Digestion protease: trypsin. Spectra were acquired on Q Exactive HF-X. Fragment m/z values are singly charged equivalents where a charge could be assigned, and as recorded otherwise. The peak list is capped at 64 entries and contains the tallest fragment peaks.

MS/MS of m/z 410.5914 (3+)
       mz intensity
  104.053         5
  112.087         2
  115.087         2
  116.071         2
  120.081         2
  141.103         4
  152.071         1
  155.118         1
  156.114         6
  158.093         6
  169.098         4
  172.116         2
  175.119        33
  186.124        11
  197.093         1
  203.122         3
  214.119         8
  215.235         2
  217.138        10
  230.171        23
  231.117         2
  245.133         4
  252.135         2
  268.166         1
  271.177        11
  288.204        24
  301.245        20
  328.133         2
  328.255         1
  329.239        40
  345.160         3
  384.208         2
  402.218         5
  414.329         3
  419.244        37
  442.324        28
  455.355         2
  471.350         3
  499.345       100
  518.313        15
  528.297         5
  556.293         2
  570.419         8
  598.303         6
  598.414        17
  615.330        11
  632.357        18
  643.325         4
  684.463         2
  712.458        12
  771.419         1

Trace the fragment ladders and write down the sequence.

In neutral form, the 3+ precursor at m/z 410.5914 has a mass of 1228.752 Da.

The y-ion series, read from the C-terminus, with a start of 19.018 (water plus a proton):
y1 175.119: +156.101 = R
y2 288.204: +113.085 = L/I
y3 419.244: +131.040 = M
y4 518.313: +99.069 = V
y5 632.357: +114.044 = N
Delta (MH+ - last y): 597.40 = an unresolved gap

Series: b; read from: N-terminus; start: a proton (1.007):
b1 329.239: +328.232 = V with the terminal +229.16
b2 442.324: +113.085 = L/I
b3 499.345: +57.021 = G
b4 598.414: +99.069 = V
b5 712.458: +114.044 = N

Peptide: [TMT6plex]-VLGVNVMLR | calculated mass: 1228.753 Da. The mass differences alone cannot distinguish L from I.

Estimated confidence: high
Ions assigned: [(104.053, "immonium M"), (112.087, "immonium R-NH3"), (158.093, "y1-NH3"), (175.119, "y1"), (186.124, "internal VN-CO"), (203.122, "internal VM-CO"), (214.119, "internal VN"), (217.138, "internal ML-CO"), (230.171, "intact tag"), (231.117, "internal VM"), (245.133, "internal ML"), (271.177, "y2-NH3"), (288.204, "y2"), (301.245, "a1"), (329.239, "b1"), (345.160, "internal NVM"), (402.218, "y3-NH3"), (414.329, "a2"), (419.244, "y3"), (442.324, "b2"), (471.350, "a3"), (499.345, "b3"), (518.313, "y4"), (570.419, "a4"), (598.414, "b4"), (615.330, "y5-NH3"), (632.357, "y5"), (684.463, "a5"), (712.458, "b5"), (771.419, "y7-NH3")]